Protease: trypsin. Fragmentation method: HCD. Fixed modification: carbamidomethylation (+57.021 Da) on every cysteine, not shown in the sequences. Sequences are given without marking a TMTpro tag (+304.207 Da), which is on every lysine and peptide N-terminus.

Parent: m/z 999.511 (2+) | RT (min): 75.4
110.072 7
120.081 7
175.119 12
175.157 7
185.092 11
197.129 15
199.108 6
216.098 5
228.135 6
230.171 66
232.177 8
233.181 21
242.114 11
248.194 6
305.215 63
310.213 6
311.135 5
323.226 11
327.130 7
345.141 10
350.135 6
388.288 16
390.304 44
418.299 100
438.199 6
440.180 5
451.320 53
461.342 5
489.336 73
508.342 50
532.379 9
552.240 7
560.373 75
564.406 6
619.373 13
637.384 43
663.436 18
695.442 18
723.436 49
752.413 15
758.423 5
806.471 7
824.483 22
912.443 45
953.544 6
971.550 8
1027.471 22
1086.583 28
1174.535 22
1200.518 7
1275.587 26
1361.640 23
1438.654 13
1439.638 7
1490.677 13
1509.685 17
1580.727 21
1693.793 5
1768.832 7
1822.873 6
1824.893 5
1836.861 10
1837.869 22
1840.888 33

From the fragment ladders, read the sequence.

In neutral form, the 2+ precursor at m/z 999.511 has a mass of 1997.007 Da.

y series read C-terminus first; origin at water plus a proton (19.018):
y1 451.320: +432.302 = K(+304.21)
y2 508.342: +57.022 = G
y3 637.384: +129.042 = E
y4 752.413: +115.029 = D
y5 912.443: +160.030 = C(+57.02)
y6 1027.471: +115.028 = D
y7 1174.535: +147.064 = F
y8 1275.587: +101.052 = T
y9 1438.654: +163.067 = Y
y10 1509.685: +71.031 = A
y11 1580.727: +71.042 = A
Subtract the last y ion from the whole peptide (MH+): 417.29 = L/I with the terminal +304.21

Take a proton (1.007) as the start and read the b series from the N-terminus:
b1 418.299: +417.292 = L/I with the terminal +304.21
b2 489.336: +71.037 = A
b3 560.373: +71.037 = A
b4 723.436: +163.063 = Y
b5 824.483: +101.047 = T
b6 971.550: +147.067 = F
b7 1086.583: +115.033 = D
b9 1361.640: +275.057 = maybe C(+57.02) + D; order not shown
b10 1490.677: +129.037 = E
Delta (MH+ - H2O - last b): 489.33 = maybe G + K(+304.21); order not shown

The peptide in the match is LAAYTFDCDEGK, at 1997.006 Da by calculation. The steps do not tell L from I, so the letters chosen there are not shown by the ladders.

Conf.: almost certain, 99%
Assigned peaks: 120.081 immonium F; 305.215 whole tag; 390.304 a1; 418.299 b1; 451.320 y1; 461.342 a2; 489.336 b2; 508.342 y2; 532.379 a3; 560.373 b3; 619.373 y3-H2O; 637.384 y3; 695.442 a4; 723.436 b4; 752.413 y4; 806.471 b5-H2O; 824.483 b5; 912.443 y5; 953.544 b6-H2O; 971.550 b6; 1027.471 y6; 1086.583 b7; 1174.535 y7; 1275.587 y8; 1361.640 b9; 1438.654 y9; 1490.677 b10; 1509.685 y10; 1580.727 y11